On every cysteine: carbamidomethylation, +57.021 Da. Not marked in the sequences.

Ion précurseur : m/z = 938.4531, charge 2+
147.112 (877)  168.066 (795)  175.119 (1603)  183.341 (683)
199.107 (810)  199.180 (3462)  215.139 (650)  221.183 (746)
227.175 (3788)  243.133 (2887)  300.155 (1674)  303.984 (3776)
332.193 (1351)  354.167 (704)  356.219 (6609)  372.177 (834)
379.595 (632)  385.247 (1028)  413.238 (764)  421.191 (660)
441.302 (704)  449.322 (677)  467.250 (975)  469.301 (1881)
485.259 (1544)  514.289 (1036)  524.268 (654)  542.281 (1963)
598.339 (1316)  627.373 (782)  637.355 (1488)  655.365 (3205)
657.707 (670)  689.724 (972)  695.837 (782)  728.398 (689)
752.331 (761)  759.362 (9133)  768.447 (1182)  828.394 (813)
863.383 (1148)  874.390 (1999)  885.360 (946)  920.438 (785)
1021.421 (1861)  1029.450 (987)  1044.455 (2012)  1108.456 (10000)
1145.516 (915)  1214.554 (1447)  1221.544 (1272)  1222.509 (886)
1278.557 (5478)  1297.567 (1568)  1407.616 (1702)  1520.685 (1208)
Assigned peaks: y1 (147.112); y3 (332.193); y7 (759.362); y8 (874.390); y9 (1021.421); y10 (1108.456); y11 (1221.544); y12 (1278.557); y13 (1407.616); y14 (1520.685); b2 (227.175); b3 (356.219); b4 (469.301); b5 (598.339); b6 (655.365); b7 (768.447); y10-64 (1044.455); y12-64 (1214.554); y14-17^2+ (752.331); b6-18 (637.355); a2 (199.180); a6 (627.373); internal LE-28 (215.139); internal LE (243.133); internal LEG (300.155); internal ELE-18 (354.167); internal ELE (372.177); internal LEGI (413.238); internal LELE (485.259)
Ranking:
1. LLELEGISM[+15.9949]DPSNENAK	firm, 99%
Chemical formula: C78H130N20O31S; Calculated monoisotopic mass: 1874.8932 Da; Mass error: -0.8 ppm; Intensity explained: 72%; Bonds covered: 11 of 16; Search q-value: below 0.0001

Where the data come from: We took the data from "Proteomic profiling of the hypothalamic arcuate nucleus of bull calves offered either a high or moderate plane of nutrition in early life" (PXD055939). The sample was sourced from Bos taurus. Experimental condition: material: hypothalamic arcuate nucleus. Digestion protease: trypsin. Spectra were acquired by HCD fragmentation; the instrument was Q Exactive HF.